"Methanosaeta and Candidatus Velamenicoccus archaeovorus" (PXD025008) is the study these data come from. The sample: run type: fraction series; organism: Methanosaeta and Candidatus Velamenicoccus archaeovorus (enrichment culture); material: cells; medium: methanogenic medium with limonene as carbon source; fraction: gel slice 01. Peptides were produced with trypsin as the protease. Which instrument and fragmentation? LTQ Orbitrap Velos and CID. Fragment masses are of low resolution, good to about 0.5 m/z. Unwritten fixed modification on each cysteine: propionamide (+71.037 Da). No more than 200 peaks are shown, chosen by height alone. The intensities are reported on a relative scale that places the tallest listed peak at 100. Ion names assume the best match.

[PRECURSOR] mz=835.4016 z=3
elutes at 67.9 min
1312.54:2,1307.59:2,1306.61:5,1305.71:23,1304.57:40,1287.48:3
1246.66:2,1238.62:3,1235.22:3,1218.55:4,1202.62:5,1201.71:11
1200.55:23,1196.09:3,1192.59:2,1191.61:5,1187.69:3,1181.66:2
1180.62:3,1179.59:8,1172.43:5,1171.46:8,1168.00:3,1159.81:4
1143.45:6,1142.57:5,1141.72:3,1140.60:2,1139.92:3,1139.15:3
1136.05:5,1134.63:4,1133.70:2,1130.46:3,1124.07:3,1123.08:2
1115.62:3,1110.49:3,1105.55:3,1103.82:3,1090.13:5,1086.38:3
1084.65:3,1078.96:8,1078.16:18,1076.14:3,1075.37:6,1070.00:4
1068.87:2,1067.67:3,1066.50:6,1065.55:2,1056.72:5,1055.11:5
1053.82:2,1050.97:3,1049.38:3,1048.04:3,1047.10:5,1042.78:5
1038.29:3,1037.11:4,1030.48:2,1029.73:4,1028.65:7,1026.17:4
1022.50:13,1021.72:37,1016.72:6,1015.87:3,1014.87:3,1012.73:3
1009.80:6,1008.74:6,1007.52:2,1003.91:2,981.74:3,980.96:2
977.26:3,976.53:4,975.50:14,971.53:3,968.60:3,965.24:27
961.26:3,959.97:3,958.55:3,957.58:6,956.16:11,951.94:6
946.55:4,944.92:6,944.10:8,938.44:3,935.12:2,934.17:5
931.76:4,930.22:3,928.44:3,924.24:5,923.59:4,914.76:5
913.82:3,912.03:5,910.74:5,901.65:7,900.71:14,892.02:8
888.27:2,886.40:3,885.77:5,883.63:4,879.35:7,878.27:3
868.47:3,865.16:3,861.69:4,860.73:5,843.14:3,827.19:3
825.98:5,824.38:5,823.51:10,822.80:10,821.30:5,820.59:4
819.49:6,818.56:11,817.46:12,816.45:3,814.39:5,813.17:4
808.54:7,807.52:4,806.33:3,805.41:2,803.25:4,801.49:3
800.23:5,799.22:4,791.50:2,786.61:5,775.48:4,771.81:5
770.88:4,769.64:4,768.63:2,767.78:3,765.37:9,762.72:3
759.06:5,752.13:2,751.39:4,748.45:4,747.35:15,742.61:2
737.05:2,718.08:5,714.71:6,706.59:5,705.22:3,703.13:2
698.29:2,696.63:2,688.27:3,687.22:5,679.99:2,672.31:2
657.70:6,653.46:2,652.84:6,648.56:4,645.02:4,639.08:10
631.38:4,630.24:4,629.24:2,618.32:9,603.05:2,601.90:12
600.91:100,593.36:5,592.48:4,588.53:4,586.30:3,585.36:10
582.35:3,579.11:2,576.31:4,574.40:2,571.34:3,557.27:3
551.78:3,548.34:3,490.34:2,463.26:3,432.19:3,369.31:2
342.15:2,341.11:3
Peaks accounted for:
- y4, 432.19
- y5 +W, 618.32
- y6 +E, 747.35
- y8 +DI, 975.50
- y10 +PQ, 1200.55
- y10^2, 600.91
- y15^2, 900.71
- y16^2 +E, 965.24
- y17^2 +L, 1021.72
- y18^2 +I, 1078.16
- b5, 576.31
- b11, 1304.57
- b13^2 +PQ, 765.37
- b14^2 +D, 822.80
- y16-18^2, 956.16
- y6 M+1, 748.45
- y8 M+1, 976.53
- y10 M+1, 1201.71
- b11 M+1, 1305.71
Putative IDs:
1. YGEILEEHYGLPQDIEWGVEK - 99%
Formula: C115H166N26O37; Calculated monoisotopic mass: 2503.1907 Da; Matched intensity: 34%; Backbone bonds with an ion: 10 of 20; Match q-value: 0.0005; Neutral mass: 2503.183 Da; Order not shown by the fragments: Y1-E3, E7-L11, P12-Q13, G18-K21